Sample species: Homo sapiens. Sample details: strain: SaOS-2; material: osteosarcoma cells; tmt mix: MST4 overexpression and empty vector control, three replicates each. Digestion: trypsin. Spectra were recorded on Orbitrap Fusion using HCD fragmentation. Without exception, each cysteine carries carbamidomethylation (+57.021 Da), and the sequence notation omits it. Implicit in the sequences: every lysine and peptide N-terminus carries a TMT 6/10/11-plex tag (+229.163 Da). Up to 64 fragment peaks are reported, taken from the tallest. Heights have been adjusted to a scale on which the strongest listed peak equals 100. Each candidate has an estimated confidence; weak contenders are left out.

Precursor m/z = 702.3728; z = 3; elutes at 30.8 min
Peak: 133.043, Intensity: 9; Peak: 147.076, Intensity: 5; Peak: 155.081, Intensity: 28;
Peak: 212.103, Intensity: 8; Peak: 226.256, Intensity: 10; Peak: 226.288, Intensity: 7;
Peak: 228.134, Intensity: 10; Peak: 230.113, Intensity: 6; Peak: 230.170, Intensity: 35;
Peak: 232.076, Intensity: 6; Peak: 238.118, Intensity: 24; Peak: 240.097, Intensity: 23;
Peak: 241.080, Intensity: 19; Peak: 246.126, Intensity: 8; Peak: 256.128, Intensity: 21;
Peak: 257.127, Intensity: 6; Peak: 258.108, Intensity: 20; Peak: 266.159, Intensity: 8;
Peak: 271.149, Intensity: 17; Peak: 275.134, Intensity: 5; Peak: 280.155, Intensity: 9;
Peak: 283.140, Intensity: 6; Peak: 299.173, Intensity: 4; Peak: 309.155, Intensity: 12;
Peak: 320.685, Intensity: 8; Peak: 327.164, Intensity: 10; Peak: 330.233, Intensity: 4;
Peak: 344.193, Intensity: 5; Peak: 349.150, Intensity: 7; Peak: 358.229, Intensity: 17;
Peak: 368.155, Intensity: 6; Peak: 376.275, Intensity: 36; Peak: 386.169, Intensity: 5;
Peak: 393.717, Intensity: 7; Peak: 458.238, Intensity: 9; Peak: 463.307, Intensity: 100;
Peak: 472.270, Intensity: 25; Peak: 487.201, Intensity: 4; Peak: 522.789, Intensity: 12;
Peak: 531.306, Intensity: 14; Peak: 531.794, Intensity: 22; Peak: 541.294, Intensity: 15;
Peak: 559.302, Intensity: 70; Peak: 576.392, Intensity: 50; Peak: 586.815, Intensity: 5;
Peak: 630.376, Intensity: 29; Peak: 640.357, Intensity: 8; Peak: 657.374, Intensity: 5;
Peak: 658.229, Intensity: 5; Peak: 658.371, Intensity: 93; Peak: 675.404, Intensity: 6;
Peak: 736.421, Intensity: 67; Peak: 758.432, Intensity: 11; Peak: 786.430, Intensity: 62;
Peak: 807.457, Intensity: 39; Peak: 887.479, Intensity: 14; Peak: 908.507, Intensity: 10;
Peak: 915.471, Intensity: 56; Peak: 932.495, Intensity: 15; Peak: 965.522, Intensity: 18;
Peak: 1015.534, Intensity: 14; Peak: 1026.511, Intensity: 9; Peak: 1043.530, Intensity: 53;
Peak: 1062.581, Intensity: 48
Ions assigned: 133.043 = imm(C(cam)), 155.081 = internal-PG, 212.103 = internal-GTA-H2O, 228.134 = internal-VQ, 230.113 = internal-GTA, 230.170 = whole tag, 232.076 = internal-AC, 238.118 = internal-PGT-H2O, 240.097 = internal-QE-H2O, 256.128 = internal-PGT, 258.108 = internal-QE, 283.140 = internal-QPG, 327.164 = internal-PGTA, 330.233 = a1, 358.229 = b1, 368.155 = internal-QEQ-H2O, 376.275 = y1, 386.169 = internal-QEQ, 463.307 = y2, 472.270 = b2, 522.789 = y8-H2O 2+, 531.306 = a3, 531.794 = y8 2+, 541.294 = b3-H2O, 559.302 = b3, 576.392 = y3, 586.815 = y9-H2O 2+, 630.376 = a4, 640.357 = b4-H2O, 658.371 = b4, 736.421 = y4, 758.432 = a5, 786.430 = b5, 807.457 = y5, 887.479 = a6, 908.507 = y6, 915.471 = b6, 965.522 = y7, 1015.534 = a7, 1026.511 = b7-NH3, 1043.530 = b7, 1062.581 = y8
Proposed peptides:
* QNSVQEQPGTACLSK | 99%
Calculated mass: 2104.0988 Da | Precursor error: -1.1 ppm | From protein: Anillin (ANLN, Q9NQW6) | Organism: Homo sapiens | Observed mass: 2104.097 Da | Residues the ladder does not order: none